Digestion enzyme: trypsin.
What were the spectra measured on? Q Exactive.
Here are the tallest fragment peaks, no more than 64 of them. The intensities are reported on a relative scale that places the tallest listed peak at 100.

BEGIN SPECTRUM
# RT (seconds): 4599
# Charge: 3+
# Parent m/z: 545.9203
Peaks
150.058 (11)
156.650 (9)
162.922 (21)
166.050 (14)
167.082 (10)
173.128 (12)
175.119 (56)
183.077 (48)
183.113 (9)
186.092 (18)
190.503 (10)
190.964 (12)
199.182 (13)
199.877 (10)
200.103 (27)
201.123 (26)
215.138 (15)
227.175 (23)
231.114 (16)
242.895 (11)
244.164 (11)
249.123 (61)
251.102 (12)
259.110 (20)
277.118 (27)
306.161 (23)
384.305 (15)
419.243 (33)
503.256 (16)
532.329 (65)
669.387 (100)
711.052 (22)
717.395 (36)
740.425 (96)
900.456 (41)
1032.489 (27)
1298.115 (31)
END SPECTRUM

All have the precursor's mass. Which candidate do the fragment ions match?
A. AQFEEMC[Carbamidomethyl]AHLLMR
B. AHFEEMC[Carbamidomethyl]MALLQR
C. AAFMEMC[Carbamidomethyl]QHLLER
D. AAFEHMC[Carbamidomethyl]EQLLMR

A
Matching b and y ions: 8 for A, 1 for B, 1 for C and 4 for D.

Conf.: near certain
Annotated peaks:
mz,ion
669.39,y5
740.43,y6
532.33,y4
249.12,internal FE-CO
175.12,y1
183.08,b2-NH3
900.46,y7
419.24,y3
277.12,internal FE
200.10,b2
306.16,y2
227.18,internal LL
259.11,internal FE-H2O
199.18,internal LL-CO